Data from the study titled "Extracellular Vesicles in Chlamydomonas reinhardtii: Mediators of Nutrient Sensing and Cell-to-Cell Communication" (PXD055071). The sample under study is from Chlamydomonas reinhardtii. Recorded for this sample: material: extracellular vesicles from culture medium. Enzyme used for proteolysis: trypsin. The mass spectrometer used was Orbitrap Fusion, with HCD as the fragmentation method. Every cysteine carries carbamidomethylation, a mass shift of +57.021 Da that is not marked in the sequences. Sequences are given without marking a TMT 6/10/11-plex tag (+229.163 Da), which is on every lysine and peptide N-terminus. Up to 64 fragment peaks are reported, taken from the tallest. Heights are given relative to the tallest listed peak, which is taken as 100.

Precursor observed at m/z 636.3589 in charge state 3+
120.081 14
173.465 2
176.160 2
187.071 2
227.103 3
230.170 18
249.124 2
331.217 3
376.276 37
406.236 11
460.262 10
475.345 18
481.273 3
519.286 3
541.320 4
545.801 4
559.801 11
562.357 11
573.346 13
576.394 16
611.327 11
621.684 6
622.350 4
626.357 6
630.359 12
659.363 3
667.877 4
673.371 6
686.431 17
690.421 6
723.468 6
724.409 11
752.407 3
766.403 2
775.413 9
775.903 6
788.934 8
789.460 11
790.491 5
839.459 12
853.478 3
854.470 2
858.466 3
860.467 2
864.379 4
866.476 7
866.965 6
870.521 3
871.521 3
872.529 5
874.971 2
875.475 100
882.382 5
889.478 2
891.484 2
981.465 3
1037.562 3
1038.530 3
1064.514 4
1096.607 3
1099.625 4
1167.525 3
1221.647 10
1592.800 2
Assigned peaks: no ion series assigned
Possible peptides: unknown
Neutral mass: 1906.055 Da